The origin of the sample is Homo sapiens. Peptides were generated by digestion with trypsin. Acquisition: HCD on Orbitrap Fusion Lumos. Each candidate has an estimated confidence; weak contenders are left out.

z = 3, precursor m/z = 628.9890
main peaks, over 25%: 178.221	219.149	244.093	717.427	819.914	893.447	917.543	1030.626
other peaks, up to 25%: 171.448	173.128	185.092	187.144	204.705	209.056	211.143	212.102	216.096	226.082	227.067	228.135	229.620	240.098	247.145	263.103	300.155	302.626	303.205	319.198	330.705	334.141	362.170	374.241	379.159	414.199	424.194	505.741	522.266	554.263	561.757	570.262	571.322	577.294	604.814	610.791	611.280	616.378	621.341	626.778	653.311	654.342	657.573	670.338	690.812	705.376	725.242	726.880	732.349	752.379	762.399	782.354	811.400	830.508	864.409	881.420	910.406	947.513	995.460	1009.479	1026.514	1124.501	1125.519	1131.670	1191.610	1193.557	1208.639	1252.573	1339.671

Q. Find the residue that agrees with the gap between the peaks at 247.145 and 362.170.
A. They sit 115.025 apart, and that matches aspartate (D) (residue mass 115.027).

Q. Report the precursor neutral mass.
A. 1883.945 Da, which is the difference m/z − 1.00728 multiplied by 3.

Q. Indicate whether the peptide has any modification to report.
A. Yes, as follows: a diglycine remnant of ubiquitin on K9.

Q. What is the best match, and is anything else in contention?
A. VFDAIMNFK(+114.04)KEETAK
Chance of being right: 0.95

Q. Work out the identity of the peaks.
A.
mz,ion
219.149,a2
247.145,b2
300.155,internal DAI
319.198,y3
334.141,internal FDA
362.170,b3
604.814,y9++
670.338,y10++
705.376,y6
726.880,y11++
762.399,y12++
811.400,y13-NH3++
819.914,y13++
893.447,y14++
947.513,y7
1191.610,y9-NH3
1208.639,y9
1339.671,y10

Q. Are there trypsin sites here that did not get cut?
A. missed=1; after K10.